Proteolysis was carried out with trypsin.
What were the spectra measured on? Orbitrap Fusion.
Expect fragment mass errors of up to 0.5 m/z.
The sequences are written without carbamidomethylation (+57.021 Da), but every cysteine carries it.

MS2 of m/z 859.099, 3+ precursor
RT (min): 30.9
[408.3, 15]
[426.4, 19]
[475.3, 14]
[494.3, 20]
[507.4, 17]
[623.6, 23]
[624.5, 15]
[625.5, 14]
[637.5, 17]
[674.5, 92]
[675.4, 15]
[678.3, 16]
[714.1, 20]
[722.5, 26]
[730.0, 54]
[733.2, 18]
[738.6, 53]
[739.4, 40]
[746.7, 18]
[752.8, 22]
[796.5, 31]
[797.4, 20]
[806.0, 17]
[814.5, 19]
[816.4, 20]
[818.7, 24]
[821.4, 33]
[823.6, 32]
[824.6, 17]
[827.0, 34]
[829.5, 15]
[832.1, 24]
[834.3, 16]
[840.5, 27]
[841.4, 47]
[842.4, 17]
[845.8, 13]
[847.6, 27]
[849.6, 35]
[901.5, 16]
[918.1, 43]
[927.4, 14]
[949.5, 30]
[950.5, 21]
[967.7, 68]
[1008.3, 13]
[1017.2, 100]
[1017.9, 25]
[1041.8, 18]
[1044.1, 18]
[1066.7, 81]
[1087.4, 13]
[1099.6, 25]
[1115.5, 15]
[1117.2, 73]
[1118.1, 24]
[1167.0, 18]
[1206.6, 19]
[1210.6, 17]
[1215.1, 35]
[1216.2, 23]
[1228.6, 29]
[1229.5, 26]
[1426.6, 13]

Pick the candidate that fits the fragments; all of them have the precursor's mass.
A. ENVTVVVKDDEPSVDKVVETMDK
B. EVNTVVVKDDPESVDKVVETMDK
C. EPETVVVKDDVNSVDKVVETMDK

Answer: A
How many b and y ions match? 21 for A, 18 for B and 11 for C.

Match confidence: very strong, 99%
Assigned peaks: y18(2+) at 1017.2, y12(2+) at 674.5, y19(2+) at 1066.7, y20(2+) at 1117.2, y17(2+) at 967.7, y13(2+) at 738.6, y16(2+) at 918.1, b22(2+) at 1215.1, y7 at 821.4, y14(2+) at 796.5, y8 at 949.5, b11 at 1228.6, b11 iso1 at 1229.5, b10 at 1099.6, y8 iso1 at 950.5, y22(3+) at 816.4, y4 at 494.3, b19(2+) at 1041.8, b11-18 at 1210.6, y8(2+) at 475.3, b17(2+) at 927.4